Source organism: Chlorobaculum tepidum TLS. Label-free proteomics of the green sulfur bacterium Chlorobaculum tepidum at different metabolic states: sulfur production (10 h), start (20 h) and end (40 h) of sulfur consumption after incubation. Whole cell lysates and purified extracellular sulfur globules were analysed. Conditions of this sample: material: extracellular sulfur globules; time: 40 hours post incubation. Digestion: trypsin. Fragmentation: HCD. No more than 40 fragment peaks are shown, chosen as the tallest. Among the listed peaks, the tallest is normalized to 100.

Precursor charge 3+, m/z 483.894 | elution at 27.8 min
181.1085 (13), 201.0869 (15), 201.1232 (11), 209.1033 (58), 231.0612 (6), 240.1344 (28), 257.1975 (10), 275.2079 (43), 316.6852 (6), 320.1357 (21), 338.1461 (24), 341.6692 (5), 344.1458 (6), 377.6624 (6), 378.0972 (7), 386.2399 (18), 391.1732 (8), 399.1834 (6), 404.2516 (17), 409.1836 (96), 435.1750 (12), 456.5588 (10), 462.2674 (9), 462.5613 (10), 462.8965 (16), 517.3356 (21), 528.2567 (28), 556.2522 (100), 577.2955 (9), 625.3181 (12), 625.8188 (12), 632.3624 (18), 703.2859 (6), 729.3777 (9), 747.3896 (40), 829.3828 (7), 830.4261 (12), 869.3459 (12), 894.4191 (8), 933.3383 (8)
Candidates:
1) HAEAFM[Oxidation]DDIEKK - confident, 99%
Mods: oxidation on M6; Elemental formula: C62H96N16O22S; Intensity explained: 83%; Bond coverage: 9 of 11; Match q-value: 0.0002; From protein: Succinate/fumarate oxidoreductase, iron-sulfur protein, putative (CT2041, Q8KAW0); Observed mass: 1448.660 Da; Order not fixed by the main ion series: H1-A2
Assignments: 181.1085: a2+, 201.0869: AE internal, 209.1033: b2+, 231.0612: DD internal, 257.1975: y2-H2O+, 275.2079: y2+, 316.6852: y5++, 320.1357: b3-H2O+, 338.1461: b3+, 344.1458: DDI internal, 378.0972: M[Oxidation]DD internal, 386.2399: y3-H2O+, 391.1732: b4-H2O+, 404.2516: y3+, 409.1836: b4+, 462.5613: precursor-CH4SO+++, 462.8965: precursor-CH4SO+++ iso1, 517.3356: y4+, 528.2567: a5+, 556.2522: b5+, 632.3624: y5+, 703.2859: b6+, 729.3777: y6-H2O+, 747.3896: y6+, 830.4261: y7-CH4SO+, 869.3459: b8-CH4SO+, 894.4191: y7+, 933.3383: b8+